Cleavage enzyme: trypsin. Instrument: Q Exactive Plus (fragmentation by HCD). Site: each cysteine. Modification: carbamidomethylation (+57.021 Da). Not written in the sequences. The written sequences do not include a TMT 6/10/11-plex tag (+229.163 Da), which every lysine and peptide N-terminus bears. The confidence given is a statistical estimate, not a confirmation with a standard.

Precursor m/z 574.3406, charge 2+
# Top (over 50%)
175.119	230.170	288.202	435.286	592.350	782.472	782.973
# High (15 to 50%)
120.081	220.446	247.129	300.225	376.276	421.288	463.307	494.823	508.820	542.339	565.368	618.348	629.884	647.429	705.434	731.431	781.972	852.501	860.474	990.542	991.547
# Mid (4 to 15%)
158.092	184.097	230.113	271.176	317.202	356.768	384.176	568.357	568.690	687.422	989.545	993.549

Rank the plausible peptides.
SLGMIELR
Conf.: very strong

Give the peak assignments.
158.092: y1-NH3; 175.119: y1; 230.170: cleaved tag; 271.176: y2-NH3; 288.202: y2; 317.202: b1; 618.348: b4; 731.431: b5; 860.474: b6

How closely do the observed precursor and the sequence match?
Error +2.9 ppm vs. calculated m/z 574.3390.

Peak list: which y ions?
y1 and y2.

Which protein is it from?
Aminotransferase (E8L03_06035, A0ABX6NFI9), residues 69 to 76; number of other genes with the same peptide: 1.